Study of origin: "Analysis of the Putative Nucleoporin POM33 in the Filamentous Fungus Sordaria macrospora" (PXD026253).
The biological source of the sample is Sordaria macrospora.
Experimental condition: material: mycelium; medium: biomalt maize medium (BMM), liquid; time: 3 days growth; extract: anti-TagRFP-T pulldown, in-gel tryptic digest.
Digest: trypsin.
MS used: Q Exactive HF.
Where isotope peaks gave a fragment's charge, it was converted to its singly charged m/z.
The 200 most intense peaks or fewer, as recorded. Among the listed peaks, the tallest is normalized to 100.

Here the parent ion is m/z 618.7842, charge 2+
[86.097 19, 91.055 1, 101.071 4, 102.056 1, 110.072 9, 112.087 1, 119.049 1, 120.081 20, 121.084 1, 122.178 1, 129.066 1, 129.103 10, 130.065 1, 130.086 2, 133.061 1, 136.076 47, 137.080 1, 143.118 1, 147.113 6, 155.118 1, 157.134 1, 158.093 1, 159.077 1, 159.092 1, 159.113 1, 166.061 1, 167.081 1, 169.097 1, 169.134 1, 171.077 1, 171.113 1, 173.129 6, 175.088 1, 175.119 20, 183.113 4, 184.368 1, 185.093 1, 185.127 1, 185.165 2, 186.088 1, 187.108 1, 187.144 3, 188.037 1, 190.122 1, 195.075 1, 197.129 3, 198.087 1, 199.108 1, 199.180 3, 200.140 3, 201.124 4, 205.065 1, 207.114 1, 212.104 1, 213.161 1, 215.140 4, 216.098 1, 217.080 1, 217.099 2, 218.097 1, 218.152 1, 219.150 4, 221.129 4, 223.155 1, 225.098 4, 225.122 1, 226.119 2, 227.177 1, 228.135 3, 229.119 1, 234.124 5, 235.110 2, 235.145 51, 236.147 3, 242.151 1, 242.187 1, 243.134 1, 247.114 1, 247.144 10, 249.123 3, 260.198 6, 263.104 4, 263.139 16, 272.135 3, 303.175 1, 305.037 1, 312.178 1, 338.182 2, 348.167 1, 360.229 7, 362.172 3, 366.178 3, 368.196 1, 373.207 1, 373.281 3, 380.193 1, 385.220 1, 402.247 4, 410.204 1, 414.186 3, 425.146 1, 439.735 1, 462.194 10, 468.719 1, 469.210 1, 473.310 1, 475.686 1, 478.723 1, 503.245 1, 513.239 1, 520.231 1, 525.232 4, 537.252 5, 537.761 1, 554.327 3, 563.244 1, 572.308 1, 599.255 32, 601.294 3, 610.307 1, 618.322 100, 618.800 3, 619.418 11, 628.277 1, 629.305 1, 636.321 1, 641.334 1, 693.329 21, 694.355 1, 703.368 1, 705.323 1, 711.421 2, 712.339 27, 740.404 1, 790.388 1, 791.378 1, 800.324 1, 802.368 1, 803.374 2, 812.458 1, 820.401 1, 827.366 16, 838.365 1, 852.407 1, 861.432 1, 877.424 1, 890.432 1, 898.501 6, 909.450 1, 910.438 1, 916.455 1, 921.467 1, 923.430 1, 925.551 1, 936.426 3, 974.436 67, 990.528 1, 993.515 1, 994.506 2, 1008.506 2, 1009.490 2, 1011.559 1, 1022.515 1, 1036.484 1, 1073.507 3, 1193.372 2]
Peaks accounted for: 175.119 [y1 +R], 462.194 [y4 +DGD], 599.255 [y5 +H], 712.339 [y6 +I], 827.366 [y7 +D], 414.186 [y7²⁺], 974.436 [y8 +F], 1073.507 [y9 +V], 537.252 [y9²⁺], 263.139 [b2 +YV], 410.204 [b3 +F], 525.232 [b4 +D], 158.093 [y1-NH3], 272.135 [y2-H2O], 235.145 [a2], 201.124 [internal-DI-CO], 219.150 [internal-VF-CO], 229.119 [internal-DI], 235.110 [internal-FD-CO], 247.144 [internal-VF], 263.104 [internal-FD], 362.172 [internal-VFD], 366.178 [internal-DIH], 425.146 [internal-HDGD], 86.097 [Imm-L/I], 110.072 [Imm-H], 112.087 [Imm-R-NH3], 120.081 [Imm-F], 136.076 [Imm-Y], 121.084 [Imm-F 13C], 137.080 [Imm-Y 13C], 236.147 [a2 13C]
Potential peptides:
#1 YVFDIHDGDR (prob. 99%)
Molecular formula: C55H77N15O18; Theoretical neutral mass: 1235.5571 Da; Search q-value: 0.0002; From protein: Acetyl-coenzyme A synthetase (SMACR_04207, A0A8S8ZCQ0); Location: 307-316; Protein's organism: Sordaria macrospora; Stretches of unproven order: D7-D9